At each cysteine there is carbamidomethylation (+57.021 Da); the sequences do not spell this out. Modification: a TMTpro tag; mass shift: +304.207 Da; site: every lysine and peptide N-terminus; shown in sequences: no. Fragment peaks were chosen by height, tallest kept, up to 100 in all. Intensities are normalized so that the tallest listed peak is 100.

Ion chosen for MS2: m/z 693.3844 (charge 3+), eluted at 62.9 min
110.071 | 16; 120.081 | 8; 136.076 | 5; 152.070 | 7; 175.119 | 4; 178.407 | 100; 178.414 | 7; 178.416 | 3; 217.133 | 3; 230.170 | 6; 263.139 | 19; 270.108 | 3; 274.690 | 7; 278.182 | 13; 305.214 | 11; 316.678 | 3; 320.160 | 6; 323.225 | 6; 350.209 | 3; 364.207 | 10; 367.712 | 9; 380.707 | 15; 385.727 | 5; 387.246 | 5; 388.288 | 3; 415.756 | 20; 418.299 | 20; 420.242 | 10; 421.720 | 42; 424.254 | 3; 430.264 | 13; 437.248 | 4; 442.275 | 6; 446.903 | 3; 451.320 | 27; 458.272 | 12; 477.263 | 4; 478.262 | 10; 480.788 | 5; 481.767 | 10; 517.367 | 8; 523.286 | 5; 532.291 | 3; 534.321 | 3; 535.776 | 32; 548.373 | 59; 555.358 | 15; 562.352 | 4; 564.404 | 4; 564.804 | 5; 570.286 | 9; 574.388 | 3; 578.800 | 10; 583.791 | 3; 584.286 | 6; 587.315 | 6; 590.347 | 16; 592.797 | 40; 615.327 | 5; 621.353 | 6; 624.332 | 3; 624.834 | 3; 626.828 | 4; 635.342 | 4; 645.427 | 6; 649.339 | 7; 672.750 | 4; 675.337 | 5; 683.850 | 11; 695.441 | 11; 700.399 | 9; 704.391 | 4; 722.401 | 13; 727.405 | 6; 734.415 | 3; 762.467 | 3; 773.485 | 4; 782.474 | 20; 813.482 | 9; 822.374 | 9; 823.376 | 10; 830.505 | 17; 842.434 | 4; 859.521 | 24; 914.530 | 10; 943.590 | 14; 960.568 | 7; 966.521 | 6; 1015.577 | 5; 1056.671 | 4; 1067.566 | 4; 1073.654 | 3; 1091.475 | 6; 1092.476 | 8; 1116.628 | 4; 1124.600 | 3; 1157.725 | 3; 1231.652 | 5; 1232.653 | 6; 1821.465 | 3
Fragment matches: none
Assignment: unknown
Precursor neutral mass: 2077.131 Da

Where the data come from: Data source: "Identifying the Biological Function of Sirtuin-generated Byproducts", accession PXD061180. Species sampled: Homo sapiens. Sample details: strain: HCT116; material: cell lysate; extract: soluble fraction after 48-58 °C heat gradient; multiplexed treatments: water control, O-acetyl-ADP-ribose, ADP-ribose, nicotinamide, NAD, AMP (1 mM each). The protease used was trypsin. Note that the data were acquired on Orbitrap Fusion Lumos with HCD fragmentation.